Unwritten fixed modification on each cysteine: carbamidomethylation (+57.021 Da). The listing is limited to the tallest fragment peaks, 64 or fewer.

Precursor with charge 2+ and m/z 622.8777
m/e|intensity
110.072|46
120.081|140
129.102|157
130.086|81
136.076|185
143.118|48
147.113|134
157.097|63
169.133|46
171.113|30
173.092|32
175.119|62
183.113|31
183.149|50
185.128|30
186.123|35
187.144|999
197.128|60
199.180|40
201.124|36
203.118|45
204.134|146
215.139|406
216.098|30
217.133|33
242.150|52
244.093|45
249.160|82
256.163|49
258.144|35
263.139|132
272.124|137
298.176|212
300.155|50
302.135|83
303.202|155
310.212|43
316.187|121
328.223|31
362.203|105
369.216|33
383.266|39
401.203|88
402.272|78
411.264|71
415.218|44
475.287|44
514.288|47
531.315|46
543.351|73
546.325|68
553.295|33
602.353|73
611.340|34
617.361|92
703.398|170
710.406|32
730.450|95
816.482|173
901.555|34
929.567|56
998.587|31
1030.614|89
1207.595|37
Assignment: TLTLLTAEVVGK (secure, 99%)
Modified residues: none
Molecular formula: C56H101N13O18
Precursor mass error: +1.7 ppm
Backbone bonds with an ion: 10 of 11
Fragment annotation: a2 at 187.144 | b2 at 215.139 | b3-H2O at 298.176 | y8 at 816.482 | y7 at 703.398 | y1-H2O at 129.102 | y3 at 303.202 | y2 at 204.134 | y1 at 147.113 | b3 at 316.187 | y10 at 1030.614 | internal-TAEV at 401.203 | internal-TAE at 302.135 | y1-NH3 at 130.086 | y4 at 402.272 | y6 at 602.353 | b4-H2O at 411.264 | internal-VG at 157.097 | b2-H2O at 197.128 | y9 at 929.567 | internal-AEV at 300.155 | y5-NH3 at 514.288 | y5 at 531.315 | internal-LTAE at 415.218 | internal-LTL-H2O at 310.212 | y2-H2O at 186.123 | internal-TA at 173.092 | internal-LTL at 328.223

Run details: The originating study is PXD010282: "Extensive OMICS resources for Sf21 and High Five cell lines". Species in the dataset: Spodoptera frugiperda and Trichoplusia ni. Sample conditions: strain: Sf21; material: cells; extract: tryptic peptides, high pH reversed-phase prefractionated; method: MaxQuant Andromeda peak list, HCD FTMS. Digestion: trypsin. Processing: isotope clusters collapsed and converted to charge 1; other peaks left as measured.